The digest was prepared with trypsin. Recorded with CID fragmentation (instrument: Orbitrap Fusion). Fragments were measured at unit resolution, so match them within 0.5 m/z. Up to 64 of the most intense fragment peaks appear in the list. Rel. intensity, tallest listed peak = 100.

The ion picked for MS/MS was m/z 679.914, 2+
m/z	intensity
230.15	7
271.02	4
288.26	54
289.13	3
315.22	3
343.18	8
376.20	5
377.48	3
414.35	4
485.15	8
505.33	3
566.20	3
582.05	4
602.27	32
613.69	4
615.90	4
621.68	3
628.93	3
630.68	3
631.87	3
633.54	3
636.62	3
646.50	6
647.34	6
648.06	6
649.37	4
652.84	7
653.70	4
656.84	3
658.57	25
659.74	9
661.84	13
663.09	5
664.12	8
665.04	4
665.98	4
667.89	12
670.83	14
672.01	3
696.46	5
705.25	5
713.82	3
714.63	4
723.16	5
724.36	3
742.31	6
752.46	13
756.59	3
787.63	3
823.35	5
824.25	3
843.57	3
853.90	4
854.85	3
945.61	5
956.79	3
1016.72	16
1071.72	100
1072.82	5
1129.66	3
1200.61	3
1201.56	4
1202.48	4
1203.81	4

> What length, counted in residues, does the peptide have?
It contains 10 residues.

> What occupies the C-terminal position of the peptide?
The residue is arginine (R).

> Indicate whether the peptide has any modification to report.
Yes, the peptide has a TMT 6/10/11-plex tag on the N-terminus and acetylation on K5.

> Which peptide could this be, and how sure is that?
  [TMT6plex]-IAASK[Acetyl]TIDIR (confidence 0.99)

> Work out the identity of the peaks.
ion	m/z
y2	288.26
y6	787.63
y8	945.61
y9	1016.72
b1	343.18
b2	414.35
b6	843.57
b7	956.79
b8	1071.72
a1	315.22
prec-H2O++	670.83
b8 M+1	1072.82

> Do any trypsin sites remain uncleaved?
No, none.

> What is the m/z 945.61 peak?
Peak at m/z 945.61, assigned y8: the last 8 residues (ASKTIDIR), charge 1+.